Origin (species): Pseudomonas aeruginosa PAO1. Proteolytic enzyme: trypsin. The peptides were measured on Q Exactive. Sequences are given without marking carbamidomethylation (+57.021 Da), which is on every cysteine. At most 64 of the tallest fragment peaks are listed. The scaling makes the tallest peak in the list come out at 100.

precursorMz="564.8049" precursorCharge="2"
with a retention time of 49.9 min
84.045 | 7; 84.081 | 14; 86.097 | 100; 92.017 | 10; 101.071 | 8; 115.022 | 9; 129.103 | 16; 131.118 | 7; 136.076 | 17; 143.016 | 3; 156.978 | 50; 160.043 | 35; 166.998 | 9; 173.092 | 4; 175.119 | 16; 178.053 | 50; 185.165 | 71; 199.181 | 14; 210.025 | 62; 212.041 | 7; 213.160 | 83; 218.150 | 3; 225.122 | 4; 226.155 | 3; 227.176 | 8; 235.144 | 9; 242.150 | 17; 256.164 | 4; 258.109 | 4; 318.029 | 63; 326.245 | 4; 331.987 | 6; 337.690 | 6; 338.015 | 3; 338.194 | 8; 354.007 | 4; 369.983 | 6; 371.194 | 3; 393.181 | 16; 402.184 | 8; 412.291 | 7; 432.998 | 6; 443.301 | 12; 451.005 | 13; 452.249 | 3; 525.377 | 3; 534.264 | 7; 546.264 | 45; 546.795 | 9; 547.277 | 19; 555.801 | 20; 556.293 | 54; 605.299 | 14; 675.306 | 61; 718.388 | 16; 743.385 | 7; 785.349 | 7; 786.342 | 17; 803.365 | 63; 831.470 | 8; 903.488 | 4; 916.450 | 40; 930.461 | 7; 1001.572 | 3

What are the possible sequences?
1) VLIQEGANER (99%)

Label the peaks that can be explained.
y1 +R at 175.119 | y5 at 546.264 | y6 +E at 675.306 | y7 +Q at 803.365 | y7 2+ at 402.184 | y8 +I at 916.450 | b2 +VL at 213.160 | b3 +I at 326.245 | y7-H2O at 785.349 | y7-NH3 at 786.342 | y7-H2O 2+ at 393.181 | a2 at 185.165 | precursor-H2O 2+ at 555.801 | precursor-NH3 2+ at 556.293 | int LI-CO at 199.181 | int LI at 227.176 | int IQ at 242.150 | int QE at 258.109 | int IQE at 371.194 | imm E-H2O at 84.045 | imm L/I at 86.097 | imm Q at 101.071

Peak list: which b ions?
b2 and b3.

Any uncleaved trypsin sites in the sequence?
Zero.

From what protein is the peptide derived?
Transmembrane protein (PA1825, Q9I2S0), residues 84 to 93.

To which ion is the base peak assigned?
The peak at m/z 86.097 belongs to imm L/I, i.e. the immonium ion of leucine or isoleucine.